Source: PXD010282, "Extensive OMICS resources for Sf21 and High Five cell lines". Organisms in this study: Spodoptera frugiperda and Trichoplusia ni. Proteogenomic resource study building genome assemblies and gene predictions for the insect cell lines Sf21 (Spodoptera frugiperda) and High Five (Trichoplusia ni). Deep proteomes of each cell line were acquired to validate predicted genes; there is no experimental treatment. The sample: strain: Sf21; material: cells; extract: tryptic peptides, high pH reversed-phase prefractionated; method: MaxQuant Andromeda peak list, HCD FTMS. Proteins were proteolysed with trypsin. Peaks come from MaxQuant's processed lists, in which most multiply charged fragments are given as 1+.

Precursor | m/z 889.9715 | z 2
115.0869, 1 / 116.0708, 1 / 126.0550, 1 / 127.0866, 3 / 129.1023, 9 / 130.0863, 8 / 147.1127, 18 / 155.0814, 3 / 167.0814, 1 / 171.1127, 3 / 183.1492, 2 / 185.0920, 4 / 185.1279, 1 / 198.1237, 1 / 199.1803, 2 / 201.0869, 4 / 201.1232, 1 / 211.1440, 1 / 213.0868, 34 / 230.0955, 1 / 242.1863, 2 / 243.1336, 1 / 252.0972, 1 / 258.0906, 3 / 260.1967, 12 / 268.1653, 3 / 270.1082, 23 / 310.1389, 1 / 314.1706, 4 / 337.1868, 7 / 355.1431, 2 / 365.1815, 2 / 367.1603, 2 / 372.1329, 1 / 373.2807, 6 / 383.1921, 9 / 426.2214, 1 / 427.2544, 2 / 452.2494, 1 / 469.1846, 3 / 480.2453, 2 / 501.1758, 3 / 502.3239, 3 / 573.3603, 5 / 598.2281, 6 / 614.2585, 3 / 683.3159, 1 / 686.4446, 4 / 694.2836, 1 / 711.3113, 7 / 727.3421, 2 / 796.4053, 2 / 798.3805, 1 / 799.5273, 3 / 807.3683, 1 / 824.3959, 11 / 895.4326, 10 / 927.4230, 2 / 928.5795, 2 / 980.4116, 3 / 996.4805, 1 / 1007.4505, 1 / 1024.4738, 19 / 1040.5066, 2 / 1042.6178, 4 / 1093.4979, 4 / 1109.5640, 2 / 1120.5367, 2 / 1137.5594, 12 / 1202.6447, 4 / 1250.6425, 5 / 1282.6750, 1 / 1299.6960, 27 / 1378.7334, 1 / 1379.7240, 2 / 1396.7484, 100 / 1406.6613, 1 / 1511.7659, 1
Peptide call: LGPDPPC[Carbamidomethyl]NELLAELIK (99%)
Modifications: carbamidomethylation on C7 | Chemical formula: C79H131N19O25S | Calculated monoisotopic mass: 1777.9284 Da | Matched intensity: 79% | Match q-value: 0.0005
Annotated peaks: 127.0866 int. GP-CO; 129.1023 y1-H2O; 130.0863 y1-NH3; 147.1127 y1; 155.0814 int. GP; 171.1127 b2; 185.0920 int. PD-CO; 185.1279 int. LA; 201.0869 int. AE; 213.0868 int. PD; 230.0955 int. PC[Carbamidomethyl]-CO; 242.1863 y2-H2O; 243.1336 int. EL; 258.0906 int. PC[Carbamidomethyl]; 260.1967 y2; 268.1653 b3; 270.1082 int. GPD; 310.1389 int. PDP; 314.1706 int. LAE; 355.1431 int. PPC[Carbamidomethyl]; 365.1815 b4-H2O; 367.1603 int. GPDP; 372.1329 int. PC[Carbamidomethyl]N; 373.2807 y3; 383.1921 b4; 427.2544 int. ELLA; 452.2494 a5; 469.1846 int. PPC[Carbamidomethyl]N; 480.2453 b5; 501.1758 int. PC[Carbamidomethyl]NE; 502.3239 y4; 573.3603 y5; 598.2281 int. PPC[Carbamidomethyl]NE; 614.2585 int. PC[Carbamidomethyl]NEL; 686.4446 y6; 711.3113 int. PPC[Carbamidomethyl]NEL; 727.3421 int. PC[Carbamidomethyl]NELL; 796.4053 y14-NH3 2+; 799.5273 y7; 928.5795 y8; 980.4116 b9; 1042.6178 y9; 1093.4979 b10; 1202.6447 y10; 1282.6750 y11-NH3; 1299.6960 y11; 1378.7334 y12-H2O; 1379.7240 y12-NH3; 1396.7484 y12; 1406.6613 b13; 1511.7659 y13